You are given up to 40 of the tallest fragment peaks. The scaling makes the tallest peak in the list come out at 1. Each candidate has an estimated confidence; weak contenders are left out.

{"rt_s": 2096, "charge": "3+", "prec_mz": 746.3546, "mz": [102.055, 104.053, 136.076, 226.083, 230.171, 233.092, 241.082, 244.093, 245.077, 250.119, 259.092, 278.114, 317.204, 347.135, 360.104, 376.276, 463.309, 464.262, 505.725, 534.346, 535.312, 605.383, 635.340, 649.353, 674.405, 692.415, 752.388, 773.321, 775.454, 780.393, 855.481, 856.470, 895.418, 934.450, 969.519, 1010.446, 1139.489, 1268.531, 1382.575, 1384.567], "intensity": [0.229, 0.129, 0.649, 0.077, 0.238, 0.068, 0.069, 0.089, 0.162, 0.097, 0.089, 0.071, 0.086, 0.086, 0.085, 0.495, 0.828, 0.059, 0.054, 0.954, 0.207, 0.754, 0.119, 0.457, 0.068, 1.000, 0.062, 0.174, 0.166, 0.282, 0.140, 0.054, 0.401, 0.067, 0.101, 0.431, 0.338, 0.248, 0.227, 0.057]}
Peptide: [TMT6plex]-SFANMDDEENYSAASK[TMT6plex]
Probability correct: 99%
Formula: C89[13C]8H147N21[15N]2O35S
Theoretical neutral mass: 2236.0360 Da
Mass error: +2.7 ppm
Intensity explained: 90%
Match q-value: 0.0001
Measured neutral mass: 2236.042 Da
Residues the ladder does not order: F2-A3
Interpreted peaks: 376.28 y1; 463.31 y2; 534.35 y3; 605.38 y4; 692.42 y5; 855.48 y6; 969.52 y7; 317.20 b1; 535.31 b3; 649.35 b4; 780.39 b5; 895.42 b6; 1010.45 b7; 1139.49 b8; 1268.53 b9; 1382.58 b10; 674.41 y5-H2O; 226.08 internal-EN-H2O; 241.08 internal-EE-H2O; 244.09 internal-EN; 245.08 internal-DE; 250.12 internal-NY-CO; 259.09 internal-EE; 278.11 internal-NY; 360.10 internal-DDE; 102.06 E immonium; 104.05 M immonium; 136.08 Y immonium; 230.17 tag ion

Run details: Organism(s): Rattus norvegicus. Conditions of this sample: material: adenohypophysis; multiplexed conditions: negative control and GnRH (gonadorelin) treated. The peptides result from digestion with trypsin. Acquisition details: instrument Q Exactive HF, fragmentation HCD.